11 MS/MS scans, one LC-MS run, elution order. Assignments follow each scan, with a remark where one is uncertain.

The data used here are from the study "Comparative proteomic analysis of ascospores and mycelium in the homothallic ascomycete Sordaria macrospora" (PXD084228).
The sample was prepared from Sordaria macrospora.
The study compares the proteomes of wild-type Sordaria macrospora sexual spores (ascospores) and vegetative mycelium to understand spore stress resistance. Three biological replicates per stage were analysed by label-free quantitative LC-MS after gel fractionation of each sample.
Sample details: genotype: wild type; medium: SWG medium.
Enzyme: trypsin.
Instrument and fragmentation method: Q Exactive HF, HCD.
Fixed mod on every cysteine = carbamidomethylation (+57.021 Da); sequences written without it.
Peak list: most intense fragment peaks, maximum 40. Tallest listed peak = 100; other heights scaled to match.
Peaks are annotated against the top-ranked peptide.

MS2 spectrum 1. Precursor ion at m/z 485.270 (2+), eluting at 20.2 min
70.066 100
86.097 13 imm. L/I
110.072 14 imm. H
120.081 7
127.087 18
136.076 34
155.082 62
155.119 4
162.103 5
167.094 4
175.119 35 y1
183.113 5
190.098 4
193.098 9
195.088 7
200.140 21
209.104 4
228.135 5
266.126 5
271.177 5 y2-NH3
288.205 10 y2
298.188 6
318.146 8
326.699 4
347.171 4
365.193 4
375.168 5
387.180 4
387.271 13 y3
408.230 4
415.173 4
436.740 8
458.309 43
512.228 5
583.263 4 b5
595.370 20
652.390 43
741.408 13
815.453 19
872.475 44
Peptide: ALTCHVLR (very low, 25%)
Precursor neutral mass: 968.525 Da

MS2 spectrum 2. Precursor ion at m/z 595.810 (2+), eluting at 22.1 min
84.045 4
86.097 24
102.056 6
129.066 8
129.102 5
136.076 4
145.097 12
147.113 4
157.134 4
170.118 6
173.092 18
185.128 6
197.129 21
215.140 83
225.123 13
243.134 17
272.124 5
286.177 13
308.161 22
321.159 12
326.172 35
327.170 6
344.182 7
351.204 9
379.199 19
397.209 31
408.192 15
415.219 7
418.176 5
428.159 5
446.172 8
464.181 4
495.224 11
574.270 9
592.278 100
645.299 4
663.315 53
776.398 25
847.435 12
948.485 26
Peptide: not identified
Precursor neutral mass: 1189.605 Da

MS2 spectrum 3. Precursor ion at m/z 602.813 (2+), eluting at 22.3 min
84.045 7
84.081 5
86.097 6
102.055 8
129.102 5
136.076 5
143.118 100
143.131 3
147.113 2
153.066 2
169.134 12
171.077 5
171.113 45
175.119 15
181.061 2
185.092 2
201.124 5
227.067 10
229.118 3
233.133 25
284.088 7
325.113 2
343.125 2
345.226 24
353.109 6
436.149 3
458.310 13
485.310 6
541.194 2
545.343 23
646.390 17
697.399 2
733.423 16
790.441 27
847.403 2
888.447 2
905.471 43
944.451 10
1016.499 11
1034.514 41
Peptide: no peptide assigned
Precursor neutral mass: 1203.611 Da

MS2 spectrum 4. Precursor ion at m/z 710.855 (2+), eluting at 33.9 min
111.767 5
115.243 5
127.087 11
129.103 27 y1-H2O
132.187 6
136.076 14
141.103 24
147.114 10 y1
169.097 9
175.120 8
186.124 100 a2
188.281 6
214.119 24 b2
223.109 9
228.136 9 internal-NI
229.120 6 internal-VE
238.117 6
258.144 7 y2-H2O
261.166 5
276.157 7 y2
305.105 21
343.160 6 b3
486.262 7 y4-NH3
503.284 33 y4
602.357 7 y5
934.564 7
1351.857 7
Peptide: NVETM[Oxidation]DLVNIEK (high, 95%)
Bond coverage: 6 of 11; Precursor neutral mass: 1419.695 Da

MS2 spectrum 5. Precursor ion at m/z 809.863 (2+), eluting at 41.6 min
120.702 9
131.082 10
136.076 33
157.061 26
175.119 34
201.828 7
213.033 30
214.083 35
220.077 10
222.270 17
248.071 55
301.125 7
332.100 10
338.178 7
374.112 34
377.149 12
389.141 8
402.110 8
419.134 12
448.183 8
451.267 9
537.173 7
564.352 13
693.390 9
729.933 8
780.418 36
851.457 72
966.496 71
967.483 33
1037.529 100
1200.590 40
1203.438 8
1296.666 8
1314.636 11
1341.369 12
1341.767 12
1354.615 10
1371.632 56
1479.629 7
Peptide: unidentified
Precursor neutral mass: 1617.711 Da

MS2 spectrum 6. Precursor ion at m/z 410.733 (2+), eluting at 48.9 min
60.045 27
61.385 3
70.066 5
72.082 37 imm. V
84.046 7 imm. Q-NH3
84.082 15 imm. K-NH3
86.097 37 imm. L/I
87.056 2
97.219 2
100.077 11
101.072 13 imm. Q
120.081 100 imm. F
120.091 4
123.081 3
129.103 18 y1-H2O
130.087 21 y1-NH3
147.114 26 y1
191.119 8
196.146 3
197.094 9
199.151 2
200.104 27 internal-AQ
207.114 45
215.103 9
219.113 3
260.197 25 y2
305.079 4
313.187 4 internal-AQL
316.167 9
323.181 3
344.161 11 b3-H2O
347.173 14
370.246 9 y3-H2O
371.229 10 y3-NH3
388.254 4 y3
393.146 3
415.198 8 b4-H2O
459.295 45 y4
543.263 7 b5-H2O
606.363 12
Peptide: DFVAQLK (low, 60%); alternatively DVFAQLK (very low, 10%)
The peaks leave doubt about the order of one residue pair.
Precursor neutral mass: 819.451 Da

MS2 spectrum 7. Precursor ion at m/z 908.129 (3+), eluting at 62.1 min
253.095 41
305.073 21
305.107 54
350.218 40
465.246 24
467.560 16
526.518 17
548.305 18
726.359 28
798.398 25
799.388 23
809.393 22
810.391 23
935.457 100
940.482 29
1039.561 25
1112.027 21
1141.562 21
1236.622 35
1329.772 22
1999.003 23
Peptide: no reliable match
Precursor neutral mass: 2721.365 Da

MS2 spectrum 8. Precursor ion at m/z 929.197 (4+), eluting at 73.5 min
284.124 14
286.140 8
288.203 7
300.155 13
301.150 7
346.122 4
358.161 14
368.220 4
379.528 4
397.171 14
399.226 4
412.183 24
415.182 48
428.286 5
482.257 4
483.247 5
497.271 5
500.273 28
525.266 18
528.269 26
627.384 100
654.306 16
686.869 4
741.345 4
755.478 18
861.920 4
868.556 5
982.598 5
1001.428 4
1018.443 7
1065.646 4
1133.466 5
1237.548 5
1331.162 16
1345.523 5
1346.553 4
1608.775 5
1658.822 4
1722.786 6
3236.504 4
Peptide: not identified
Precursor neutral mass: 3712.759 Da

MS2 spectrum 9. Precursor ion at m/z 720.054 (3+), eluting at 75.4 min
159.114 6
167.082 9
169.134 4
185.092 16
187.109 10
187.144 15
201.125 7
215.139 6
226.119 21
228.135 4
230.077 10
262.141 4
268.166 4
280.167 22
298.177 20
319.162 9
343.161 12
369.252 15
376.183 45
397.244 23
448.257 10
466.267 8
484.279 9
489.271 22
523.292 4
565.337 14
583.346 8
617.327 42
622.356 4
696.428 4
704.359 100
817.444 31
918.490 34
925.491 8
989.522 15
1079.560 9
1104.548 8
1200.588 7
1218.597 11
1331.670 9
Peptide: unidentified
Precursor neutral mass: 2157.140 Da

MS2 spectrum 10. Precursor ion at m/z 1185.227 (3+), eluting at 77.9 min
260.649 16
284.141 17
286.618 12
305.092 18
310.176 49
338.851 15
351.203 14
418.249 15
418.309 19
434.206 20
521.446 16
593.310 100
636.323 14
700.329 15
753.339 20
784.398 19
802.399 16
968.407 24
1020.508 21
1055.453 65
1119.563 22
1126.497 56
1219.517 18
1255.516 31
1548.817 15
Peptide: not identified
Precursor neutral mass: 3552.659 Da

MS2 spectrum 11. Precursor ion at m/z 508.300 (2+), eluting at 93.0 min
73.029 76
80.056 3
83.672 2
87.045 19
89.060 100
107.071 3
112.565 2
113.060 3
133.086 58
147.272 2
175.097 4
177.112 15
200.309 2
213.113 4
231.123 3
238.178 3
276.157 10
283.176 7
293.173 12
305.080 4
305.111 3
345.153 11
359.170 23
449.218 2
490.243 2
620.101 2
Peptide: no confident match
Precursor neutral mass: 1014.585 Da